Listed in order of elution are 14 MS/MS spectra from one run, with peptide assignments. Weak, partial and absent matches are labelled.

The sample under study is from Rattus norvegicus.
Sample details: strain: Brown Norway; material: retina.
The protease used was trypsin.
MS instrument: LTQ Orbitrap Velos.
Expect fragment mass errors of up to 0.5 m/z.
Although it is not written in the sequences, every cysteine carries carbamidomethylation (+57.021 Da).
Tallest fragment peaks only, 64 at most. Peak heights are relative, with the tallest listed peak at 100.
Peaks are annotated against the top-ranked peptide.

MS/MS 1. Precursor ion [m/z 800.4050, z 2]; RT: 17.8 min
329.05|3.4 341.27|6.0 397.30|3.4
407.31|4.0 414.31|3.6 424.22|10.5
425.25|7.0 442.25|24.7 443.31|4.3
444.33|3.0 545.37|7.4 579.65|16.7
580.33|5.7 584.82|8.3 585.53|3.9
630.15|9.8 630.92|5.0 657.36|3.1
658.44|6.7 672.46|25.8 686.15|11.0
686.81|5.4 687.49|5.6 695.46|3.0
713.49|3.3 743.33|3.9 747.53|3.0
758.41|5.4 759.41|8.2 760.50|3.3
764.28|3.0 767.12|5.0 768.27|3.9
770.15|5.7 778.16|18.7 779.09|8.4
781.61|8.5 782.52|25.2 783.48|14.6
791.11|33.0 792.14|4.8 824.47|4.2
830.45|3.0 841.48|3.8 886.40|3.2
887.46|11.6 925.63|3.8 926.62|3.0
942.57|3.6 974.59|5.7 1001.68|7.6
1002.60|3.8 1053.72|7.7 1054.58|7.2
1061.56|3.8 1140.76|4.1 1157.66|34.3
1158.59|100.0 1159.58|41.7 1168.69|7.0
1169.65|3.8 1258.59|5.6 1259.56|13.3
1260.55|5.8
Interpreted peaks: 658.44 = y7, 759.41 = y8 +T, 830.45 = y9 +A, 887.46 = y10 +G, 974.59 = y11 +S, 1061.56 = y12 +S, 1158.59 = y13 +P, 579.65 = y13²⁺, 1259.56 = y14 +T, 630.15 = y14²⁺, 341.27 = b3 +LNI, 442.25 = b4 +T, 713.49 = b7 +PSS, 841.48 = b9 +GA, 942.57 = b10 +T, 424.22 = b4-H2O, 695.46 = b7-H2O, 824.47 = b9-NH3, 414.31 = a4, 791.11 = precursor-H2O²⁺, 443.31 = b4 M+1, 760.50 = y8 M+1, 1159.58 = y13 M+1, 1260.55 = y14 M+1
Best candidate: LNITPSSGATGNN[Deamidated]AGPK (55%); alternatively LNITPSSGATGN[Deamidated]NAGPK (40%)
Positional isomers that this scan does not fully resolve.
Precursor neutral mass: 1598.795 Da

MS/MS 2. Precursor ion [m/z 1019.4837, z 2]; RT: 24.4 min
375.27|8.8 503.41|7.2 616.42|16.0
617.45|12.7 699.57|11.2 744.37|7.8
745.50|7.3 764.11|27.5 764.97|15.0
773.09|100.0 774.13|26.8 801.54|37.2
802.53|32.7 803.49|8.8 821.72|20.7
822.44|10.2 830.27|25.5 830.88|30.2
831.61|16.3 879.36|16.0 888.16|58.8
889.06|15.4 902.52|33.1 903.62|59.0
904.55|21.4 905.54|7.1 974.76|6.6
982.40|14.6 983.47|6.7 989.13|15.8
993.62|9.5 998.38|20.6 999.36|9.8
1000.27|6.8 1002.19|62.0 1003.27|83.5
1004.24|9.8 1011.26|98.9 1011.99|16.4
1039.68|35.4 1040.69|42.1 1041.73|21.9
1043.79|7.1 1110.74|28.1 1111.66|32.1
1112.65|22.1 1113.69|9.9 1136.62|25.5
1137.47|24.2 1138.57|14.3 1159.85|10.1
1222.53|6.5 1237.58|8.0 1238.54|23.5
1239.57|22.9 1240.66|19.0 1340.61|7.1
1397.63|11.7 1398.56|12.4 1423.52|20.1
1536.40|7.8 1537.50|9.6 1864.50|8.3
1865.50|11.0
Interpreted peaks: 375.27 = y3 +SIR, 503.41 = y4 +Q, 616.42 = y5 +L, 744.37 = y6 +Q, 801.54 = y7 +G, 902.52 = y8 +T, 1039.68 = y9 +H, 1110.74 = y10 +A, 1340.61 = y12 +TQ[Deamidated], 1397.63 = y13 +G, 699.57 = y13²⁺, 773.09 = y14²⁺ +F, 830.88 = y15²⁺ +D, 1136.62 = b10, 1237.58 = b11 +T, 1222.53 = y11-NH3, 764.11 = y14-H2O²⁺, 821.72 = y15-H2O²⁺, 982.40 = b9-NH3, 983.47 = b9-NH3 M+1, 1398.56 = y13 M+1
Best candidate: TYNDFGTQ[Deamidated]AHTGQLQSIR (90%)
Molecular formula: C87H132N26O31 | Calculated mass: 2036.9552 Da | Backbone bonds with an ion: 12 of 17 | Precursor neutral mass: 2036.953 Da

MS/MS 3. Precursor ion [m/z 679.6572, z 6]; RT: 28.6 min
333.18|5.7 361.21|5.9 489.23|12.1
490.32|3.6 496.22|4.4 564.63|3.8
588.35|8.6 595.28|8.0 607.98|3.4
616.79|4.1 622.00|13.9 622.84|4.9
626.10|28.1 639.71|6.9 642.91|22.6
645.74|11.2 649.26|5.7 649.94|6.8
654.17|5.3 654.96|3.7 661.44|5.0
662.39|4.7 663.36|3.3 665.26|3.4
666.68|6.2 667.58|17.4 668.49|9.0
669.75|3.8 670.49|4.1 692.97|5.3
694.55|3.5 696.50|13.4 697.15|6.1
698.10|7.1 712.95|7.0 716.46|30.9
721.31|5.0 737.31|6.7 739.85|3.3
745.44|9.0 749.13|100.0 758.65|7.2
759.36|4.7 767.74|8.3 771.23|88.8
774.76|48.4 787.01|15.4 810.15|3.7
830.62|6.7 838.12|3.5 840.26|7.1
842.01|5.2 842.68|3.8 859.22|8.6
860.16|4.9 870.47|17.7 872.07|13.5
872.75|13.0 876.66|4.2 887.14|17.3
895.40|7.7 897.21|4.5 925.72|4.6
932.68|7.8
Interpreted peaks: 361.21 = y3 +SVR, 489.23 = y4 +Q, 588.35 = y5 +V, 716.46 = y6 +Q, 872.75 = y21³⁺, 333.18 = b3 +GFQ, 496.22 = b4 +Y, 595.28 = b5 +V, 787.01 = b14²⁺, 490.32 = y4 M+1
Best candidate: GFQYVLESDHHSGDYKHFREWGSHAHTFQVQSVR picked at isotope +1 (90%)
Molecular formula: C183H255N55O53 | Calculated mass: 4070.8949 Da | Backbone bonds with an ion: 9 of 33 | Precursor neutral mass: 4071.900 Da (M+1 peak)

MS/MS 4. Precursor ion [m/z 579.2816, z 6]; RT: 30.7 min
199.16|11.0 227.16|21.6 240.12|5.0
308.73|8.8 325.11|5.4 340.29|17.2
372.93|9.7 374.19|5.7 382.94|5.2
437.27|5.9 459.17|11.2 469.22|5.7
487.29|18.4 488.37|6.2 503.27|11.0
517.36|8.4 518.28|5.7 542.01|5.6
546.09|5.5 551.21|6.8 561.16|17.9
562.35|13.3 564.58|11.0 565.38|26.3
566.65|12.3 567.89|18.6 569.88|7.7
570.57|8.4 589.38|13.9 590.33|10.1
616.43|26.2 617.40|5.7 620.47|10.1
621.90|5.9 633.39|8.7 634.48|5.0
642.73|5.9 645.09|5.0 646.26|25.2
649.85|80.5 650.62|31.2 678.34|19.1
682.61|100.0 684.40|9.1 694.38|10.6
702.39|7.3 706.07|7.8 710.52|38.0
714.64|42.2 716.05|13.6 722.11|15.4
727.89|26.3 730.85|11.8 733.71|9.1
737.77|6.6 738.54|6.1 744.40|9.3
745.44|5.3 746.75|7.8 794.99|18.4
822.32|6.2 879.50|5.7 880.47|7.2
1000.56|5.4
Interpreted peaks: 565.38 = y5, 694.38 = y6 +E, 702.39 = y12²⁺, 227.16 = b2 +II, 340.29 = b3 +I, 487.29 = b4 +F, 616.43 = b5 +E, 744.40 = b6 +Q, 372.93 = b6²⁺, 199.16 = a2, 730.85 = y13²⁺ or y20-H2O³⁺, 488.37 = b4 M+1, 617.40 = b5 M+1, 745.44 = b6 M+1
Best candidate: IIIFEQENFQGHSHELSGPCPNLKETGMEK picked at isotope +1 (90%)
Molecular formula: C151H233N41O49S2 | Calculated mass: 3468.6442 Da | Backbone bonds with an ion: 8 of 29 | Precursor neutral mass: 3469.646 Da (M+1 peak)

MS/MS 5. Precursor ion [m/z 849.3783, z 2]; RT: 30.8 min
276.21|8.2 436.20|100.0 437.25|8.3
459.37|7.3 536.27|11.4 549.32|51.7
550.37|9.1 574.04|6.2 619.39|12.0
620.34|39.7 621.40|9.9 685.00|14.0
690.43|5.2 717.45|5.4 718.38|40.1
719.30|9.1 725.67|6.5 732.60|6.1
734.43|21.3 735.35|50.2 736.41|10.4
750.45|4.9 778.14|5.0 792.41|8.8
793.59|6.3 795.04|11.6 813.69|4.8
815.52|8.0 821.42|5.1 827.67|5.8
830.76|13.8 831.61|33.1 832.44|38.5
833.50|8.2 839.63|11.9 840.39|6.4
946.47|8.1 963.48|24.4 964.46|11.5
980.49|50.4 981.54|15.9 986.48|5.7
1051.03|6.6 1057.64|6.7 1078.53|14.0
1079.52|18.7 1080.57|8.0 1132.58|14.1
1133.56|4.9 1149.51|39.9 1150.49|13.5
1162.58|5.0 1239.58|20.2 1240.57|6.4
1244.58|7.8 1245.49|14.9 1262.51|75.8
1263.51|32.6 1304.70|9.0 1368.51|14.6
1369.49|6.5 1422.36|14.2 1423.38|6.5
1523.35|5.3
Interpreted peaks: 276.21 = y2 +TR, 436.20 = y3 +C, 549.32 = y4 +I, 620.34 = y5 +A, 735.35 = y6 +N[Deamidated], 980.49 = y8 +MN, 1079.52 = y9 +V, 1239.58 = y10 +C, 1368.51 = y11 +E, 685.00 = y11²⁺, 734.43 = y12²⁺ +V, 459.37 = b4, 619.39 = b5 +C, 718.38 = b6 +V, 963.48 = b8 +MN, 1078.53 = b9 +N[Deamidated], 1149.51 = b10 +A, 1262.51 = b11 +I, 717.45 = y6-H2O, 946.47 = b8-NH3, 1244.58 = b11-H2O, 1245.49 = b11-NH3, 690.43 = a6, 821.42 = a7, 437.25 = y3 M+1, 550.37 = y4 M+1, 621.40 = y5 M+1, 719.30 = b6 M+1, 736.41 = y6 M+1, 964.46 = b8 M+1, 981.54 = y8 M+1, 1080.57 = y9 M+1, 1150.49 = b10 M+1, 1240.57 = y10 M+1, 1263.51 = b11 M+1, 1369.49 = y11 M+1
Best candidate: MVVECVMNN[Deamidated]AICTR (75%); alternatively MVVECVMN[Deamidated]NAICTR (25%)
Positional isomers that this scan does not fully resolve.
Precursor neutral mass: 1696.742 Da

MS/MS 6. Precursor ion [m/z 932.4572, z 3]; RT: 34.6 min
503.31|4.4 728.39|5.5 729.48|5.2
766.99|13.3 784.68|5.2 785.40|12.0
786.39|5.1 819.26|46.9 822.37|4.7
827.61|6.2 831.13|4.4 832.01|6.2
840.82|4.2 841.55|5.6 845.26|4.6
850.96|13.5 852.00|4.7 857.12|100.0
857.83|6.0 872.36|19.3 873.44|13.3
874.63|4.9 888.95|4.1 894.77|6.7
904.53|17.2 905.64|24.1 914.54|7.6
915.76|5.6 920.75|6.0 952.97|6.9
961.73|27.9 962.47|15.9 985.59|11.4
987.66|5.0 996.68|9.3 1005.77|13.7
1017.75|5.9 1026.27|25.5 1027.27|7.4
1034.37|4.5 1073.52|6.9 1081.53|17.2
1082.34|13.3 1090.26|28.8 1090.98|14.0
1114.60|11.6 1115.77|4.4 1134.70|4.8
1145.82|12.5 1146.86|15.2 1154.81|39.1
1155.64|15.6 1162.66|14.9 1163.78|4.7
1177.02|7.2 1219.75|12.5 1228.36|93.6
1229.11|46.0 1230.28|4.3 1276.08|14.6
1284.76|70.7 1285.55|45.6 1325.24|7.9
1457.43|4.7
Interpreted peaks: 728.39 = y6, 785.40 = y7 +G, 872.36 = y8 +S, 985.59 = y9 +L, 1114.60 = y10 +E, 766.99 = y14²⁺, 831.13 = y15²⁺ +Q, 904.53 = y16²⁺ +F, 961.73 = y17²⁺ +N, 1026.27 = y18²⁺ +E, 1090.26 = y19²⁺ +Q, 1154.81 = y20²⁺ +E, 1228.36 = y21²⁺ +F, 819.26 = y21³⁺, 1284.76 = y22²⁺ +I, 857.12 = y22³⁺, 987.66 = b8, 1134.70 = b9 +F, 840.82 = b14²⁺, 905.64 = b15²⁺ +E, 962.47 = b16²⁺ +L, 1005.77 = b17²⁺ +S, 1162.66 = b20²⁺ +GPC, 996.68 = b17-H2O²⁺, 1276.08 = y22-NH3²⁺ or y22-H2O²⁺, 786.39 = y7 M+1, 1115.77 = y10 M+1
Best candidate: IIIFEQENFQGHSHELSGPCPNLK picked at isotope +1 (40%); alternatively IIIFEQENFQ[Deamidated]GHSHELSGPCPNLK (20%); alternatively IIIFEQEN[Deamidated]FQGHSHELSGPCPNLK (20%); alternatively something else (20%)
Precursor neutral mass: 2794.350 Da (M+1 peak)

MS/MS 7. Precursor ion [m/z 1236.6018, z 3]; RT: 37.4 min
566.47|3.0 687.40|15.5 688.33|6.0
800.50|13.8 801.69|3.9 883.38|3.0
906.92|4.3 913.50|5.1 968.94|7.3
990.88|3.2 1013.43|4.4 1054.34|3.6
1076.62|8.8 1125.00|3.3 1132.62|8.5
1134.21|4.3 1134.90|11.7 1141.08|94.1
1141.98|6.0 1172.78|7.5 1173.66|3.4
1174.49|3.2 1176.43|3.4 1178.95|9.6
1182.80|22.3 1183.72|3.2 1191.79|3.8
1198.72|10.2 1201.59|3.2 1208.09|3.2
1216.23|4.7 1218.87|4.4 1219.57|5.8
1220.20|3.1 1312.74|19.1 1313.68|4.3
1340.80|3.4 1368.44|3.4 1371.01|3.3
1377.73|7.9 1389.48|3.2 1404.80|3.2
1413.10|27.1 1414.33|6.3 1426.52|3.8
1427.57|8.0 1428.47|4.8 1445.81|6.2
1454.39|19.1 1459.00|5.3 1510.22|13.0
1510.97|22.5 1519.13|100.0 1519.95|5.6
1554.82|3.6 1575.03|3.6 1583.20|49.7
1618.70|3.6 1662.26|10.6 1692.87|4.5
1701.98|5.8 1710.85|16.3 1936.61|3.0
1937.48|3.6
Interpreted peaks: 687.40 = y6, 800.50 = y7 +L, 913.50 = y8 +I, 1312.74 = y12, 968.94 = y17²⁺, 1134.21 = y20²⁺ +NTD, 1182.80 = y21²⁺ +P, 1377.73 = y24²⁺ +EFN, 1413.10 = y25²⁺ +A, 1519.13 = y27²⁺ +PD, 1554.82 = y28²⁺ +A, 1583.20 = y29²⁺ +G, 1618.70 = y30²⁺ +A, 1662.26 = y31²⁺ +S, 1710.85 = y32²⁺ +P, 883.38 = b10, 1198.72 = b23²⁺, 1454.39 = b28²⁺, 1510.22 = y27-H2O²⁺, 1134.90 = y32-H2O³⁺, 1141.08 = b22²⁺ or y32³⁺, 1178.95 = y33³⁺ or b34³⁺, 1510.97 = y27-NH3²⁺ or b29²⁺, 688.33 = y6 M+1, 801.69 = y7 M+1, 1313.68 = y12 M+1
Best candidate: SSLPSAGAPDAEFNPNTDHTRDN[Deamidated]AQSLILPQLSSR (50%); alternatively SSLPSAGAPDAEFNPNTDHTRDNAQ[Deamidated]SLILPQLSSR (30%); alternatively SSLPSAGAPDAEFNPN[Deamidated]TDHTRDNAQSLILPQLSSR (10%)
Positional isomers that this scan does not fully resolve.
Precursor neutral mass: 3706.784 Da

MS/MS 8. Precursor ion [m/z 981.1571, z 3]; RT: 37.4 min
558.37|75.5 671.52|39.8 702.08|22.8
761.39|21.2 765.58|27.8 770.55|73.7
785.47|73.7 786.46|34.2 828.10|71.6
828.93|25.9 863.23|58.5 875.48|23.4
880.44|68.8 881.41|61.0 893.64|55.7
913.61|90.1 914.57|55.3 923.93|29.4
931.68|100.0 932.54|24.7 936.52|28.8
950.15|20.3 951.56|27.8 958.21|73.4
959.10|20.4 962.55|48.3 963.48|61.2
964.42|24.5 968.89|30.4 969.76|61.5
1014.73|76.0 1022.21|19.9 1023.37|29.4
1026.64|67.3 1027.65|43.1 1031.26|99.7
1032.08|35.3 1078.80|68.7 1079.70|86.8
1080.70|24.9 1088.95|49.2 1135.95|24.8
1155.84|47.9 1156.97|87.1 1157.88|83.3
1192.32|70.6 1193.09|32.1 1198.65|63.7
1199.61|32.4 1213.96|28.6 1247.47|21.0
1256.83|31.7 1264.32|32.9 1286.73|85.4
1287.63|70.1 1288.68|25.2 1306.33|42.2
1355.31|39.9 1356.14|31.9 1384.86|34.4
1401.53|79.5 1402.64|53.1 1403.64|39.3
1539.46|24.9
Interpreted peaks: 558.37 = y6, 671.52 = y7 +L, 785.47 = y8 +N, 913.61 = y9 +Q, 1026.64 = y10 +L, 1286.73 = y12 +ME, 863.23 = y15²⁺ +WHD, 931.68 = y16²⁺ +H, 1031.26 = y18²⁺ +AK, 1088.95 = y19²⁺ +D, 1156.97 = y20²⁺ +H, 1213.96 = y21²⁺ +L, 1264.32 = y22²⁺ +T, 880.44 = b8, 951.56 = b9 +A, 770.55 = b13²⁺, 828.10 = b14²⁺ +D, 893.64 = b15²⁺ +M, 958.21 = b16²⁺ +E, 1014.73 = b17²⁺ +L, 1078.80 = b18²⁺ +Q, 1135.95 = b19²⁺ +N, 1192.32 = b20²⁺ +L, 1355.31 = b24²⁺, 1022.21 = y18-H2O²⁺, 1198.65 = b11-H2O, 875.48 = y23-H2O³⁺ or y23-NH3³⁺, 786.46 = y8 M+1, 914.57 = y9 M+1, 1027.65 = y10 M+1, 1199.61 = b11-H2O M+1, 1287.63 = y12 M+1
Best candidate: GLENTLHDAKHWHDMELQNLGAVVGR picked at isotope +1 (95%)
Molecular formula: C127H198N40O39S | Calculated mass: 2939.4461 Da | Backbone bonds with an ion: 17 of 25 | Precursor neutral mass: 2940.449 Da (M+1 peak)

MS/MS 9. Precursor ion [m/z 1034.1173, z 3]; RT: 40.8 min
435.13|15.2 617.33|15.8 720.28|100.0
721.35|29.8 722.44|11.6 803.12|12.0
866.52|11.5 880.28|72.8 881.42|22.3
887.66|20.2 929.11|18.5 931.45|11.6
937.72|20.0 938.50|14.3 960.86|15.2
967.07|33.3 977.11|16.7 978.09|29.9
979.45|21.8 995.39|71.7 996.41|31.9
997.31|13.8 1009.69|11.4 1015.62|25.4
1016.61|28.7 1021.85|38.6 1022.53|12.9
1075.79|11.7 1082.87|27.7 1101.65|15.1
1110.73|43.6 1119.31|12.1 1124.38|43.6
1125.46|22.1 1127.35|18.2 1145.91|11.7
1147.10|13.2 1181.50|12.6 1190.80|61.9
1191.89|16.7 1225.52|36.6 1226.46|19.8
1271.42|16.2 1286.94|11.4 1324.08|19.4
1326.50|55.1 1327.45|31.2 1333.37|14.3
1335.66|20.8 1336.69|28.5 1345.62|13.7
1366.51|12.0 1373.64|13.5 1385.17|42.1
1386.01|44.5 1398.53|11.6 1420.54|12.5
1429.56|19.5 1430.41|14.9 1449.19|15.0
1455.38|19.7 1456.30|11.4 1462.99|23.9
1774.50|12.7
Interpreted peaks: 435.13 = y3 +MER, 720.28 = y6 +PST, 880.28 = y7 +C, 995.39 = y8 +D, 1124.38 = y9 +E, 1225.52 = y10 +T, 1326.50 = y11 +T, 1429.56 = y24²⁺, 931.45 = b8, 887.66 = b15²⁺, 1110.73 = b19²⁺, 1190.80 = b20²⁺ +C, 1333.37 = b23²⁺ +PST, 1398.53 = b24²⁺ +M, 1462.99 = b25²⁺ +E, 1420.54 = y24-H2O²⁺, 929.11 = b16-H2O²⁺, 979.45 = b17-H2O²⁺, 1101.65 = b19-H2O²⁺, 1181.50 = b20-H2O²⁺, 1324.08 = b23-H2O²⁺, 721.35 = y6 M+1, 881.42 = y7 M+1, 996.41 = y8 M+1, 1125.46 = y9 M+1, 1226.46 = y10 M+1, 1327.45 = y11 M+1
Best candidate: IQIFEKGDFSGQMYETTEDCPSTMER picked at isotope +1 (90%)
Molecular formula: C131H199N33O48S3 | Calculated mass: 3098.3307 Da | Backbone bonds with an ion: 11 of 25 | Precursor neutral mass: 3099.330 Da (M+1 peak)

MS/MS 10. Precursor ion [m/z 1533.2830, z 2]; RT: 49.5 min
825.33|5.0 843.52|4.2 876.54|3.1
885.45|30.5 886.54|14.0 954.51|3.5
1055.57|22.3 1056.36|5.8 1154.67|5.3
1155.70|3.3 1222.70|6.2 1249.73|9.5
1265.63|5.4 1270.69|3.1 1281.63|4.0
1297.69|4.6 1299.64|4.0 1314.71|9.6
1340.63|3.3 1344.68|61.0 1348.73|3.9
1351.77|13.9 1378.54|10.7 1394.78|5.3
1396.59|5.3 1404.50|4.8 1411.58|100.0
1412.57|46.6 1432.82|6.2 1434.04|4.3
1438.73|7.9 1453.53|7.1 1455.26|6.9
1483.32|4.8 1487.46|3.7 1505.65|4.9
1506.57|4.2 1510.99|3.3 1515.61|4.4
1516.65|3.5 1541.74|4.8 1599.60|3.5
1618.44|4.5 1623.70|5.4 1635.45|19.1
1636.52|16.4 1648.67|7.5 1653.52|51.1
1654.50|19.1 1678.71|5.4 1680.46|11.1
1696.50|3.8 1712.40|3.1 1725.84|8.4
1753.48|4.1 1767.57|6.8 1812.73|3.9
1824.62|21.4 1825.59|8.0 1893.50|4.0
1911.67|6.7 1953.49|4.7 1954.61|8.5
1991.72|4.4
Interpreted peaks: 885.45 = y8, 1055.57 = y10 +GI, 1314.71 = y12 +CV, 1411.58 = y13 +P, 1623.70 = y15 +VL, 1680.46 = y16 +G, 1824.62 = y18 +GS, 1653.52 = b18, 1635.45 = b18-H2O, 1991.72 = b21-H2O, 886.54 = y8 M+1, 1412.57 = y13 M+1, 1636.52 = b18-H2O M+1, 1654.50 = b18 M+1, 1825.59 = y18 M+1
Best candidate: SLGPLGGGGQTWEGSGVLPCVGIPAEQALEK picked at isotope +1 (85%); alternatively something else (15%)
Molecular formula: C134H214N36O44S | Calculated mass: 3063.5335 Da | Backbone bonds with an ion: 7 of 30 | Precursor neutral mass: 3064.551 Da (M+1 peak)

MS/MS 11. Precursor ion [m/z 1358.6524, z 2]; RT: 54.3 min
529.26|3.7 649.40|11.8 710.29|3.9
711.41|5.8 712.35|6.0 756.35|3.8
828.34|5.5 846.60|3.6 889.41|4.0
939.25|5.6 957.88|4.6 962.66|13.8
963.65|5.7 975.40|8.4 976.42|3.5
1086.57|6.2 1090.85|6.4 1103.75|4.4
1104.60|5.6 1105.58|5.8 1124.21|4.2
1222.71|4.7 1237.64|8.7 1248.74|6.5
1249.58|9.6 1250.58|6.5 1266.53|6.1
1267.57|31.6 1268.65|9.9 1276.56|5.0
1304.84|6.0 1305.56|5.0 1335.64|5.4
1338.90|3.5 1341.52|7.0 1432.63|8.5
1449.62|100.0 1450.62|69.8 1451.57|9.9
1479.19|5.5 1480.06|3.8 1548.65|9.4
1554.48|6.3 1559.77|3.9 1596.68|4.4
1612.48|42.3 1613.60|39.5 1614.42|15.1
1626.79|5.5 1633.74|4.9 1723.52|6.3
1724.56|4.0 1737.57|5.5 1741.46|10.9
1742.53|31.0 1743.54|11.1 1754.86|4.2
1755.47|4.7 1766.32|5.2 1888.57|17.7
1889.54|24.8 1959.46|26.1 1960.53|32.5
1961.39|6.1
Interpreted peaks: 649.40 = y5, 962.66 = y8 +GQQ, 1237.64 = y10 +FQ, 1449.62 = y12 +PD, 1612.48 = y13 +Y, 1741.46 = y14 +E, 1888.57 = y15 +F, 828.34 = b8, 975.40 = b9 +F, 1104.60 = b10 +E, 1267.57 = b11 +Y, 1626.79 = b14 +PDF, 1754.86 = b15 +Q, 1335.64 = y11-NH3, 1432.63 = y12-NH3, 1086.57 = b10-H2O, 1249.58 = b11-H2O, 1737.57 = b15-NH3, 963.65 = y8 M+1, 976.42 = b9 M+1, 1268.65 = b11 M+1, 1450.62 = y12 M+1, 1613.60 = y13 M+1, 1889.54 = y15 M+1
Best candidate: VEN[Deamidated]GAWVAFEYPDFQGQQFILEK (70%); alternatively something else (30%)
Precursor neutral mass: 2715.290 Da

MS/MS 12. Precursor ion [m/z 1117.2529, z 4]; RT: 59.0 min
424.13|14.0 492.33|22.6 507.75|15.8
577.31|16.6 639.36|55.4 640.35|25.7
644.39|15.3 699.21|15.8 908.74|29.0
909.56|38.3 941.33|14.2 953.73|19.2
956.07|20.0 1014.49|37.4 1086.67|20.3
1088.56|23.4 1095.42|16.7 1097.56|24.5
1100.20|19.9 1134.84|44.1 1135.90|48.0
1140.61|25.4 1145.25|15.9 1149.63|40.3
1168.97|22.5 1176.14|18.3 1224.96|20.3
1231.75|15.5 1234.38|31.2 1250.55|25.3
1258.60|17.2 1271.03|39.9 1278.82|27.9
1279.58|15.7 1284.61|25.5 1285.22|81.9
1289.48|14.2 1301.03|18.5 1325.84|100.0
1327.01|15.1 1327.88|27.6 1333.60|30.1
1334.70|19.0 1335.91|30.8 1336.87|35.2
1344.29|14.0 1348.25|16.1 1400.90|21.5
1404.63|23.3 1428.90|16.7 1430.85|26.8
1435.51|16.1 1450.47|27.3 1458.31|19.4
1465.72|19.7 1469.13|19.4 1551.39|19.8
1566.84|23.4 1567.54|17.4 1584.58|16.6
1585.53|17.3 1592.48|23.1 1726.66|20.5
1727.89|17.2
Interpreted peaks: 492.33 = y4, 639.36 = y5 +F, 1014.49 = y8 +CSQ, 507.75 = y8²⁺, 1134.84 = y20²⁺, 1250.55 = y22²⁺ +TE, 1278.82 = y23²⁺ +G, 1335.91 = y24²⁺ +D, 1566.84 = y28²⁺, 1333.60 = b12, 1404.63 = b13 +A, 1726.66 = b32²⁺, 1285.22 = b24-H2O²⁺, 640.35 = y5 M+1, 1334.70 = b12 M+1
Best candidate: KGELSDDYPSLQAM[Oxidation]GWDGTEVGSFHVQSGAWVCSQFPGYR picked at isotope +1 (75%); alternatively KGELSDDYPSLQAM[Oxidation]GWDGTEVGSFHVQ[Deamidated]SGAWVCSQFPGYR (5%); alternatively something else (20%)
Precursor neutral mass: 4464.982 Da (M+1 peak)

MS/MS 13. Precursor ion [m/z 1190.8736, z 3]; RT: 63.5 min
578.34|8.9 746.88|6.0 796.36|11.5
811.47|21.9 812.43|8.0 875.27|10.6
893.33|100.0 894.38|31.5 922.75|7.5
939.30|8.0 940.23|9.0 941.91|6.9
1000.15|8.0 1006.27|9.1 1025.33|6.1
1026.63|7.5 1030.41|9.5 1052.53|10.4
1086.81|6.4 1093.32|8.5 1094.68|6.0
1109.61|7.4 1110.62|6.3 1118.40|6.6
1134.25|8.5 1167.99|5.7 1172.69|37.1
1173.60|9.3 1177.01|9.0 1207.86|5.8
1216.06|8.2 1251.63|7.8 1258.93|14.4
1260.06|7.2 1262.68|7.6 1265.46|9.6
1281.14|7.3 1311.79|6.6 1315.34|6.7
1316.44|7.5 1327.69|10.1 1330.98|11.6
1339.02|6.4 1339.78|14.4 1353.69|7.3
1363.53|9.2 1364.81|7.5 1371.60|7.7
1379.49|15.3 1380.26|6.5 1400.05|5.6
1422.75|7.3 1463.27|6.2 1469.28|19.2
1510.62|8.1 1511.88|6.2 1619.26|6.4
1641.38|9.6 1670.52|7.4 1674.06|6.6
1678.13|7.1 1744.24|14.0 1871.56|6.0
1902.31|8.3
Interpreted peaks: 578.34 = y5, 796.36 = y7 +SM, 893.33 = y8 +P, 1006.27 = y9 +L, 1093.32 = y10 +S, 1353.69 = y12 +YP, 1670.52 = y15 +SDD, 1030.41 = y18²⁺ +FEL, 1094.68 = y19²⁺ +K, 1109.61 = b19²⁺, 1339.78 = b23²⁺, 875.27 = y8-H2O, 941.91 = b16-H2O²⁺, 1422.75 = b25-H2O²⁺, 1330.98 = b23-NH3²⁺ or b23-H2O²⁺, 1379.49 = b24-NH3²⁺ or b24-H2O²⁺
Best candidate: VTLFEGEN[Deamidated]FQGCKFELSDDYPSLPSMGWTSK (50%); alternatively VTLFEGENFQ[Deamidated]GCKFELSDDYPSLPSMGWTSK (30%); alternatively something else (20%)
Positional isomers that this scan does not fully resolve.
Precursor neutral mass: 3569.599 Da

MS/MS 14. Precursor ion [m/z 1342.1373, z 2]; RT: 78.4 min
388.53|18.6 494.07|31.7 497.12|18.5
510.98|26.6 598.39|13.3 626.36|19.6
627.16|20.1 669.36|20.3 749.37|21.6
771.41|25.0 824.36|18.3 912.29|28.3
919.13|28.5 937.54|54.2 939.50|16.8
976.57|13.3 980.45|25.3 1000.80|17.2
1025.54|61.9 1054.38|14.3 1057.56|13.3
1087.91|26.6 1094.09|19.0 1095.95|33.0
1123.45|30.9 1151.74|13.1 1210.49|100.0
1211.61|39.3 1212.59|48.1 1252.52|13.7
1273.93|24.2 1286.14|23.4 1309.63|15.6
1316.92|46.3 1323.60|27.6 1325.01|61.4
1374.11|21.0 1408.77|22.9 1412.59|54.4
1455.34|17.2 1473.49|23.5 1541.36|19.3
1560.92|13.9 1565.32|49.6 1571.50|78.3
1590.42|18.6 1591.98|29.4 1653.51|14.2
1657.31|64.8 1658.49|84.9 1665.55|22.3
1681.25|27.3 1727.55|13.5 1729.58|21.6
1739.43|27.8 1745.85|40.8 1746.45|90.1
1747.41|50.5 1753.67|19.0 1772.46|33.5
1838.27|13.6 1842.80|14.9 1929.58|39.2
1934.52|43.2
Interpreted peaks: -
Best candidate: no peptide assigned
Precursor neutral mass: 2682.260 Da